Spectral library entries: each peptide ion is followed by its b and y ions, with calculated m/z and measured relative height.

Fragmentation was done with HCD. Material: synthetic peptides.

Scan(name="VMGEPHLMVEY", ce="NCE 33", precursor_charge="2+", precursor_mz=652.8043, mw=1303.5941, x=np.array([182.08, 764.38, 895.42, 888.43, 231.12, 1074.49, 994.48, 651.29, 288.14, 1123.53, 1205.53, 311.12, 382.69, 417.18]), intensity=np.array([100, 80, 71, 48, 44, 41, 36, 19, 18, 16, 11, 10, 8, 7]), ion=["y1", "b7", "b8", "y7", "b2", "y9", "b9", "b6", "b3", "b10", "y10", "y2", "b7++", "b4"])

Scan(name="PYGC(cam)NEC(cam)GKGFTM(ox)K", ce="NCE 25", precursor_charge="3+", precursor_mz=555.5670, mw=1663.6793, x=np.array([702.79, 784.32, 261.12, 599.29, 472.72, 674.28, 147.11, 594.26, 721.26, 784.40, 318.14, 944.43]), intensity=np.array([100, 66, 18, 10, 6, 6, 4, 4, 4, 4, 2, 2]), ion=["y12++", "y13++", "b2", "y5", "y8++", "y11++", "y1", "y10++", "b6", "y7", "b3", "y8"])

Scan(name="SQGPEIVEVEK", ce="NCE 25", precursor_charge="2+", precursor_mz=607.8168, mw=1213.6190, x=np.array([999.54, 216.10, 942.51, 500.27, 603.33, 273.12, 471.76, 504.27, 716.42, 276.16, 147.11, 375.22, 564.30, 845.46, 612.30, 939.48]), intensity=np.array([100, 50, 20, 15, 14, 12, 11, 6, 6, 4, 3, 3, 3, 3, 2, 1]), ion=["y9", "b2", "y8", "y9++", "y5", "b3", "y8++", "y4", "y6", "y2", "y1", "y3", "y10++", "y7", "b6", "b9"])

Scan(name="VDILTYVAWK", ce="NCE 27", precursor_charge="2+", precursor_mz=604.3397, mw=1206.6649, x=np.array([767.41, 880.49, 328.19, 215.10, 993.58, 666.36, 1108.60, 404.23, 333.19, 503.30, 147.11, 441.27, 497.29, 542.32, 705.38]), intensity=np.array([100, 79, 47, 35, 34, 28, 23, 15, 14, 10, 6, 6, 4, 3, 2]), ion=["y6", "y7", "b3", "b2", "y8", "y5", "y9", "y3", "y2", "y4", "y1", "b4", "y8++", "b5", "b6"])

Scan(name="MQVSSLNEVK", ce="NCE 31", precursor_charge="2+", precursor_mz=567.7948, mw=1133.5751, x=np.array([875.48, 260.11, 776.41, 689.38, 489.27, 147.11, 359.17, 246.18, 1003.54, 602.35, 375.22]), intensity=np.array([100, 91, 76, 16, 14, 13, 10, 9, 9, 8, 5]), ion=["y8", "b2", "y7", "y6", "y4", "y1", "b3", "y2", "y9", "y5", "y3"])